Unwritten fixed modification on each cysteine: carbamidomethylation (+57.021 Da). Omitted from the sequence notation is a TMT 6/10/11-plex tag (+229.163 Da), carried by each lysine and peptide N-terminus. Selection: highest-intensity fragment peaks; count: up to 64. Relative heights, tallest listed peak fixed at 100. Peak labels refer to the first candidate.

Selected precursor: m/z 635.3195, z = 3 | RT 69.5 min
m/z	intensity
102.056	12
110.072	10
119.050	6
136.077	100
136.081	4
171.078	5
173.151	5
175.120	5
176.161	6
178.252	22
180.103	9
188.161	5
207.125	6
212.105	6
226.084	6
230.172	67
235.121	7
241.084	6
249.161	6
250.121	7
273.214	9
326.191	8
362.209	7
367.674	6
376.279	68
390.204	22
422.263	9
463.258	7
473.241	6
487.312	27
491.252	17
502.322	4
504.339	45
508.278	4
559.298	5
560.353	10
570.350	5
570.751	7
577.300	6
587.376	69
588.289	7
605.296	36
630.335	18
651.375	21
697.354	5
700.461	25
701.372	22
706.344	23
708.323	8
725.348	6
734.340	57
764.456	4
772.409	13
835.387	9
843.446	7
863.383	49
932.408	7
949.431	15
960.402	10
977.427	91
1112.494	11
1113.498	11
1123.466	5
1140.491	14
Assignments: {"immonium Y": 136.077, "b6": 977.427, "y3-CH4SO": 587.376, "y1": 376.279, "intact tag": 230.172, "b4": 734.340, "b5": 863.383, "y2": 504.339, "b3": 605.296, "y2-NH3": 487.312, "y4-CH4SO": 700.461, "a4": 706.344, "b1": 390.204, "y3": 651.375, "b2": 491.252, "a6": 949.431, "b7": 1140.491, "immonium E": 102.056, "a7 isotope": 1113.498, "a7": 1112.494, "b6-NH3": 960.402, "a5": 835.387, "y3(2+)": 326.191, "a1": 362.209, "a2": 463.258, "b2-H2O": 473.241, "a3": 577.300, "b7-NH3": 1123.466, "y4": 764.456}
Rank 1: CTNEENYLM[Oxidation]QK [near certain, 99%]
Mods: oxidation on M9 | Calculated mass: 1902.9221 Da | Precursor error: +7.6 ppm | Share of listed intensity explained: 76% | Bond coverage: 10 of 10 | Protein match: Formate dehydrogenase, alpha subunit (Dhaf_1398, B8FNS9) | Protein positions: 325-335 | Residues the ladder does not order: none

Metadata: The sample was sourced from Desulfitobacterium hafniense DCB-2. Conditions of this sample: strain: DCB-2; material: cells; extract: OFF-Gel peptide fraction; fraction: 02. The proteins were cleaved with trypsin. The measurements used Orbitrap Fusion Lumos as the mass spectrometer and HCD for fragmentation.